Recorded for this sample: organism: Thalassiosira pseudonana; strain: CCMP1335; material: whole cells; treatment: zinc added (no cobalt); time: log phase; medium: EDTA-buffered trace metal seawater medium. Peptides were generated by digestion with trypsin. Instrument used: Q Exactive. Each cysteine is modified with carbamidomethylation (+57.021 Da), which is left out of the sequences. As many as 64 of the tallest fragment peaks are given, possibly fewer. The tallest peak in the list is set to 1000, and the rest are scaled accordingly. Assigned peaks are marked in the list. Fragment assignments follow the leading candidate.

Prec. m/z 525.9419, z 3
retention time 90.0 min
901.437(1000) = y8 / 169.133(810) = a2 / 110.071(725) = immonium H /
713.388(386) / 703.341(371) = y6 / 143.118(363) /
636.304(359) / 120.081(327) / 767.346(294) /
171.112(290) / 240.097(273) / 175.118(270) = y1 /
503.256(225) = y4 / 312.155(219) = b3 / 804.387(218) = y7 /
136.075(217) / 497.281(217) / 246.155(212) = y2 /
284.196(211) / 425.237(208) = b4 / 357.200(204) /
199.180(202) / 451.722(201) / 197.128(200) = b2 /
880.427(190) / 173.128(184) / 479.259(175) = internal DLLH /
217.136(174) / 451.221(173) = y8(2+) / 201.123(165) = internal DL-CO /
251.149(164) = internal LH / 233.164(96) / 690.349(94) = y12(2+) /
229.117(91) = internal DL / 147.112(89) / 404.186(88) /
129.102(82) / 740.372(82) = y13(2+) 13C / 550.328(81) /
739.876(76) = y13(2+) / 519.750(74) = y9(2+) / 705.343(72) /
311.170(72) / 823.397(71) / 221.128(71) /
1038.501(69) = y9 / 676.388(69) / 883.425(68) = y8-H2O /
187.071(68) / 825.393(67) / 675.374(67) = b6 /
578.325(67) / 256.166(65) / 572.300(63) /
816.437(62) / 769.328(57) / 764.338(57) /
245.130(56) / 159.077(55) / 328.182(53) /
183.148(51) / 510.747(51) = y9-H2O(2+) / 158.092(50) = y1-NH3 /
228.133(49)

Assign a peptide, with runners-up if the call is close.
PVDLLHPTAEQEAR
Certainty: 99%

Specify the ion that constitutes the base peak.
The ion observed at m/z 901.437 is y8. It represents the last 8 residues (PTAEQEAR), charge 1+.